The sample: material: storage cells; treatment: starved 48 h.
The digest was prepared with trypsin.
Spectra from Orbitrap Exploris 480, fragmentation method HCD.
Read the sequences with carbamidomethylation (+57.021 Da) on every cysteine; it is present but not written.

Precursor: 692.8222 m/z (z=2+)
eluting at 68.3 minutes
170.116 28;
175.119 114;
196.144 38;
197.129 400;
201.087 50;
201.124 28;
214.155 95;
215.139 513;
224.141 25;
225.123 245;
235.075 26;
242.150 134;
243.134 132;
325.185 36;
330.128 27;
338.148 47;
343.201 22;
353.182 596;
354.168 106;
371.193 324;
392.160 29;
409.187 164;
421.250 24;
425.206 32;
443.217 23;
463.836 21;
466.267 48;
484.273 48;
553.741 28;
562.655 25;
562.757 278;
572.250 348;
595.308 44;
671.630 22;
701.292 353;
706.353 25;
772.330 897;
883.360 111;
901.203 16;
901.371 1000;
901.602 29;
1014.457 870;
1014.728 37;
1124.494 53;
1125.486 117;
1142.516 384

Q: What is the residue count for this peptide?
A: It contains 11 residues.

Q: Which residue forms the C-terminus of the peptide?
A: R = arginine.

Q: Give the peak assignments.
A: 175.119 (y(1)), 338.148 (y(2)), 409.187 (y(3)), 572.250 (y(4)), 701.292 (y(5)), 772.330 (y(6)), 901.371 (y(7)), 1014.457 (y(8)), 1142.516 (y(9)), 243.134 (b(2)), 371.193 (b(3)), 484.273 (b(4)), 392.160 (y(3)-NH3), 883.360 (y(7)-H2O), 1125.486 (y(9)-NH3), 562.757 (y(9)-H2O²⁺), 225.123 (b(2)-H2O), 353.182 (b(3)-H2O), 354.168 (b(3)-NH3), 466.267 (b(4)-H2O), 595.308 (b(5)-H2O), 215.139 (a(2)), 343.201 (a(3)), 201.087 (int(EA)), 214.155 (int(IQ-CO)), 235.075 (int(AM(+31.99))), 242.150 (int(IQ)), 330.128 (int(EAE)), 443.217 (int(LEAE))

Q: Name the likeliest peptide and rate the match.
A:
1. EIQLEAEYAM(+31.99)R | 90%

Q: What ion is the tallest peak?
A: The peak at m/z 901.371 belongs to y(7), i.e. the last 7 residues (EAEYAMR), charge 1+.

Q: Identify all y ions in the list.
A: y1, y2, y3, y4, y5, y6, y7, y8 and y9.